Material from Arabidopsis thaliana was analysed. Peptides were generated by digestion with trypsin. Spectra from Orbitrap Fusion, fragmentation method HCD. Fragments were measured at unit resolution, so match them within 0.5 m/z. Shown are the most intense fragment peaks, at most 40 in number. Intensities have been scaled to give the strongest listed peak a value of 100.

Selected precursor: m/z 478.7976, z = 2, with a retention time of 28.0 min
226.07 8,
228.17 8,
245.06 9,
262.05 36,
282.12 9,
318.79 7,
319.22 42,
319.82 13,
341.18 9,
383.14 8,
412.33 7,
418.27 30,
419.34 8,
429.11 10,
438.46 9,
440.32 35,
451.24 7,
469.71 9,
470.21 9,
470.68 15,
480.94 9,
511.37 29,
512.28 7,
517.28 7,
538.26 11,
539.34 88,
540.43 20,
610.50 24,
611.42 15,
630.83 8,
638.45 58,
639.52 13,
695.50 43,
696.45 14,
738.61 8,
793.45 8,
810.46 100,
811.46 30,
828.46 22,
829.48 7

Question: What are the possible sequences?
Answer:
#1 RAIVVVGDK (confident)

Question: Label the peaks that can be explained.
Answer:
* 810.46 = b8
* 539.34 = b5
* 638.45 = b6
* 695.50 = b7
* 319.22 = y3
* 262.05 = y2
* 440.32 = b4
* 811.46 = b8 M+1
* 418.27 = y4
* 511.37 = a5
* 610.50 = a6
* 540.43 = b5 M+1
* 696.45 = b7 M+1
* 319.82 = b6^2+
* 639.52 = b6 M+1
* 341.18 = b3
* 469.71 = parent-H2O^2+
* 228.17 = b2
* 793.45 = b8-NH3
* 419.34 = y4 M+1
* 517.28 = y5
* 412.33 = a4